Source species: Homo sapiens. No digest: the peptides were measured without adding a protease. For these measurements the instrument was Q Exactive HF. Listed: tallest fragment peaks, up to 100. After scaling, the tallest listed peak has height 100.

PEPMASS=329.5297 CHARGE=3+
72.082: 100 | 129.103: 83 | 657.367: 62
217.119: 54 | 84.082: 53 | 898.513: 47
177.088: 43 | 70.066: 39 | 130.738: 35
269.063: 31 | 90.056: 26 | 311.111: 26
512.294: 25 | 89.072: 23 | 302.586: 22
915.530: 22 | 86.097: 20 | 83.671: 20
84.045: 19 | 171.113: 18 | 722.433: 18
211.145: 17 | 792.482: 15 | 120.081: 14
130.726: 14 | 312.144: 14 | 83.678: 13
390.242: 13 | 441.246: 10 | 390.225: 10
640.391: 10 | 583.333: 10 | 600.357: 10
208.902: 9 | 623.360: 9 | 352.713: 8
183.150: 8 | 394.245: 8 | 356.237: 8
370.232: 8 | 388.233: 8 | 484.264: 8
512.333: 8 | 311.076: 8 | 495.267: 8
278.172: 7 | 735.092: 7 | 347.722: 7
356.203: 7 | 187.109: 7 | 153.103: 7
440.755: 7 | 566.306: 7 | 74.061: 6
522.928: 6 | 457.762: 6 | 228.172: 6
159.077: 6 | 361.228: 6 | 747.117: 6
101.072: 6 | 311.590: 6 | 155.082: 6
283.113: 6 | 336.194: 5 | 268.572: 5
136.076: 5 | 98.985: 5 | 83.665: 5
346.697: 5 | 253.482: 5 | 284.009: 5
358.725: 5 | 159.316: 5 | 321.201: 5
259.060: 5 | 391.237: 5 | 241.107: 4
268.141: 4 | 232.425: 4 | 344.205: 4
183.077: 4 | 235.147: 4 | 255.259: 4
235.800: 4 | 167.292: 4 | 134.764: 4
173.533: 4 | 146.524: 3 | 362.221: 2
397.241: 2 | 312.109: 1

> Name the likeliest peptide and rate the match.
* AQRQVKVSA [very strong, 99%]

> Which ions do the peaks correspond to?
90.056	y1
177.088	y2
394.245	y7++
915.530	y8
356.203	b3
484.264	b4
583.333	b5
159.077	y2-H2O
898.513	y8-NH3
183.077	b2-NH3
566.306	b5-NH3
792.482	b7-H2O
397.241	b7-NH3++
440.755	b8-NH3++
512.294	QRQV internal
512.333	RQVK internal
72.082	imm. V
84.045	imm. Q-NH3
84.082	imm. K-NH3
101.072	imm. Q

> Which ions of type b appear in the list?
b3, b4 and b5.

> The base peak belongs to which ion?
Identity of m/z 72.082: imm. V - the immonium ion of valine.